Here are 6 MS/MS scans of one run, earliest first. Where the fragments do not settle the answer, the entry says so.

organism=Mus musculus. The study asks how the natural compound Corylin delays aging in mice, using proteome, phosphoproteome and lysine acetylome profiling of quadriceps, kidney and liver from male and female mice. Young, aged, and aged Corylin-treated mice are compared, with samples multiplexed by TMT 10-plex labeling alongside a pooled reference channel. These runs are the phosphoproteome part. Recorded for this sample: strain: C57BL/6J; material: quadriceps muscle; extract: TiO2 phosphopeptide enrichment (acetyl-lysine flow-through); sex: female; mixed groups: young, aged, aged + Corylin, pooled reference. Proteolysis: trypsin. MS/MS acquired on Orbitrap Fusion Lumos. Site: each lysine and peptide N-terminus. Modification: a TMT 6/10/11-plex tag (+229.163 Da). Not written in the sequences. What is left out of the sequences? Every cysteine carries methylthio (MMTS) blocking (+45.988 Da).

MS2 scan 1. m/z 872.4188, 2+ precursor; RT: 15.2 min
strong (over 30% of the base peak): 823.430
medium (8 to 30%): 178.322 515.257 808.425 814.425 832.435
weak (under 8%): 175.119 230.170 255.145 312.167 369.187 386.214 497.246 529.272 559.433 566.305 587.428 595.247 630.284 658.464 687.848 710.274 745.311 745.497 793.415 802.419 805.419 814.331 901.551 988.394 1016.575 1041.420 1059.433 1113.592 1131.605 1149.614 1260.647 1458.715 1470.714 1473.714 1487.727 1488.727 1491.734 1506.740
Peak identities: y1 (175.119), cleaved tag (230.170), y2-NH3 (255.145), y3-NH3 (312.167), y4-NH3 (369.187), y4 (386.214), y5-H2O (497.246), y5 (515.257), a1 (559.433), b7-H3PO4(2+) (566.305), b1 (587.428), y6 (630.284), b2 (658.464), b10-H3PO4(2+) (687.848), y7 (745.311), b3 (745.497), y8-H3PO4 (814.331), parent-H3PO4(2+) (823.430), b5-H3PO4 (901.551), y10-H3PO4 (988.394), b6-H3PO4 (1016.575), y11-H3PO4 (1059.433), b7-H3PO4 (1131.605), b8-H3PO4 (1260.647)
Rank 1: KASSS(ph)DDEGGPR
Confidence: very likely
Other contenders: KASS(ph)SDDEGGPR (long shot)
Mods: phosphorylation on S5 | Formula: C62[13C]8H117N18[15N]2O29P | Theoretical neutral mass: 1742.8242 Da | Intensity explained: 63%

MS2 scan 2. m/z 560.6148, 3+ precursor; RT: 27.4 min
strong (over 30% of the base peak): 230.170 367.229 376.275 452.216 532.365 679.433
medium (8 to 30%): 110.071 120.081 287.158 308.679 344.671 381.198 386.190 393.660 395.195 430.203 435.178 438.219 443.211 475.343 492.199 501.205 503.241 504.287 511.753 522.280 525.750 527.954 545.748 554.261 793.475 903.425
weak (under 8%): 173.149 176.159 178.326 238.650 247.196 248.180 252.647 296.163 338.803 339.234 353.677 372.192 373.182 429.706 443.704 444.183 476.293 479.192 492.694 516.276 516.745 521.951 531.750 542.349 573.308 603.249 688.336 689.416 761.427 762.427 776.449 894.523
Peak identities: imm(H) (110.071), imm(F) (120.081), cleaved tag (230.170), b2(2+) (252.647), b3-H3PO4(2+) (287.158), a1 (339.234), b4-H3PO4(2+) (344.671), b1 (367.229), y1 (376.275), b4(2+) (393.660), b5-H3PO4(2+) (395.195), b5-H2O(2+) (435.178), b5(2+) (444.183), b6-H3PO4(2+) (452.216), y2 (475.343), a2 (476.293), b6-H2O(2+) (492.199), b6-NH3(2+) (492.694), b6(2+) (501.205), b2 (504.287), b7-H3PO4(2+) (525.750), parent-H3PO4(3+) (527.954), y3 (532.365), b8-H3PO4(2+) (554.261), b3-H3PO4 (573.308), b8(2+) (603.249), y4 (679.433), b4-H3PO4 (688.336), y5-NH3 (776.449), y5 (793.475), y6 (894.523), b6-H3PO4 (903.425)
Rank 1: HHS(ph)DTNFGVK
Confidence: near certain
Mods: phosphorylation on S3 | Formula: C65[13C]8H113N18[15N]2O23P | Theoretical neutral mass: 1678.8234 Da | Intensity explained: 71%

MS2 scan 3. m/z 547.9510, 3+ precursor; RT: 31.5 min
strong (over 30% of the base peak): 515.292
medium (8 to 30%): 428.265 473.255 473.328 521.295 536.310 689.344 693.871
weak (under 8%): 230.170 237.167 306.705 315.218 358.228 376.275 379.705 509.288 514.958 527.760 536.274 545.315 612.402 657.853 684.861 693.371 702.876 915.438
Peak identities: cleaved tag (230.170), y2(2+) (237.167), y3-NH3(2+) (306.705), y3(2+) (315.218), b1 (358.228), y1 (376.275), y5(2+) (428.265), b2 (473.255), y2 (473.328), parent-H3PO4(3+) (515.292), b7-H3PO4(2+) (536.274), y7-H3PO4(2+) (536.310), y3-NH3 (612.402), b4-H3PO4 (689.344), b6-H3PO4 (915.438)
Rank 1: QDFS(ph)PERPK
Confidence: near certain
Mods: phosphorylation on S4 | Formula: C64[13C]8H115N16[15N]2O23P | Theoretical neutral mass: 1640.8329 Da | Intensity explained: 79%

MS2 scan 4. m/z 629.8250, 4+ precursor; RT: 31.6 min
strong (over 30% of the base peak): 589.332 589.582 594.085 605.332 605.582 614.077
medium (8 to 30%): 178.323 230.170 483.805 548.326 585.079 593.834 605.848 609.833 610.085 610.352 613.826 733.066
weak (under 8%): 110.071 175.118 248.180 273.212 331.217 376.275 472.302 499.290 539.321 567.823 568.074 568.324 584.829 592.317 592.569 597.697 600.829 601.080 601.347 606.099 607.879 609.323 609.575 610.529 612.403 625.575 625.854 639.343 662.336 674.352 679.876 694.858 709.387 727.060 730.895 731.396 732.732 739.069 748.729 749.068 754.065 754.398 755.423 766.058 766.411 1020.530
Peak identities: imm(H) (110.071), y1 (175.118), cleaved tag (230.170), a1 (331.217), y6(2+) (483.805), y7-H2O(2+) (539.321), y7(2+) (548.326), parent-H3PO4(4+) (605.332), parent-H3PO4(4+) M+1 (605.582), y8(2+) (605.848), y3-NH3 (612.403), parent-CH4SO(4+) (613.826), parent-CH4SO(4+) M+1 (614.077), parent-NH3(4+) (625.575), b7-H3PO4(2+) (662.336)
Rank 1: EM(ox)EKS(ph)FDEHTVPKR
Confidence: very likely
Mods: oxidation on M2 and phosphorylation on S5 | Formula: C98[13C]12H178N24[15N]3O35PS | Theoretical neutral mass: 2515.2751 Da | Intensity explained: 37%

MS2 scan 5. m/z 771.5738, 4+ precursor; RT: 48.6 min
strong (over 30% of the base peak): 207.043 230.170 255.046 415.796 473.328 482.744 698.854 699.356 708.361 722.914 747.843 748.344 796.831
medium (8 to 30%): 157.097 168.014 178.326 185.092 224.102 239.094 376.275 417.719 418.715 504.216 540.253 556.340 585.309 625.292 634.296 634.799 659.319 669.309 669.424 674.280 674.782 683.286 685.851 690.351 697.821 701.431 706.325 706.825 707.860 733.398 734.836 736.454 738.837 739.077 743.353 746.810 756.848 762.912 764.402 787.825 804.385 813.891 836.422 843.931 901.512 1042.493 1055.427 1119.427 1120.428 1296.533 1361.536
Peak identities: y1 (168.014), cleaved tag (230.170), y2 (255.046), b5-H3PO4(2+) (418.715), b6-H3PO4(2+) (482.744), b3-H3PO4 (556.340), b9-H3PO4(2+) (634.296), b9-H3PO4(2+) M+1 (634.799), b4-H3PO4 (669.424), b9-H2O(2+) (674.280), b9-H2O(2+) M+1 (674.782), b9(2+) (683.286), b11-H3PO4(2+) (706.325), b11-H3PO4(2+) M+1 (706.825), b11-NH3(2+) (746.810), b12-H3PO4(2+) (756.848), y15(2+) (787.825), b12-H2O(2+) (796.831), b5-H3PO4 (836.422), y10-CH4SO (1055.427), y10 (1119.427), y10 M+1 (1120.428), y13-CH4SO (1296.533)
Rank 1: S(ph)RTLS(ph)QSSESGTLPSGPPGHTM(ox)EVSC
Confidence: toss-up
Other contenders: SRT(ph)LS(ph)QSSESGTLPSGPPGHTM(ox)EVSC (toss-up)

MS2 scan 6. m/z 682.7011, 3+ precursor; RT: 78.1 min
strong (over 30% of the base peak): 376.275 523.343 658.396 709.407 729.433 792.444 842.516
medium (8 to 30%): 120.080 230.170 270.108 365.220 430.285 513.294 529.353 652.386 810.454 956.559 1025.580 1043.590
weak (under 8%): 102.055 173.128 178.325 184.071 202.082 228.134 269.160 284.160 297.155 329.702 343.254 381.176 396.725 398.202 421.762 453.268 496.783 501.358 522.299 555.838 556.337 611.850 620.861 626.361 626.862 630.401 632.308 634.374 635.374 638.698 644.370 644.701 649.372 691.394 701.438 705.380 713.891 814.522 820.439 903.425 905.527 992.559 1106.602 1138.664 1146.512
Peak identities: imm(E) (102.055), imm(F) (120.080), int(NS-H2O) (184.071), int(NS) (202.082), int(LN) (228.134), cleaved tag (230.170), b1 (343.254), y1 (376.275), y5-H3PO4(2+) (396.725), b2 (430.285), y6-H3PO4(2+) (453.268), y7-H3PO4(2+) (496.783), a3 (501.358), y2 (523.343), b3 (529.353), a4 (630.401), y3-H2O (634.374), y3 (652.386), b4 (658.396), y4-H2O (691.394), a5 (701.438), y4 (709.407), b5 (729.433), y5-H3PO4 (792.444), a6 (814.522), b6 (842.516), y6-H3PO4 (905.527), b7 (956.559), y7-H3PO4 (992.559), b8-H2O (1025.580), b8 (1043.590), y8-H3PO4 (1106.602), b9-H2O (1138.664)
Rank 1: LSVEALNSLT(ph)GEFK
Confidence: very likely
Mods: phosphorylation on T10 | Formula: C83[13C]8H151N18[15N]2O30P | Theoretical neutral mass: 2045.0852 Da | Intensity explained: 80%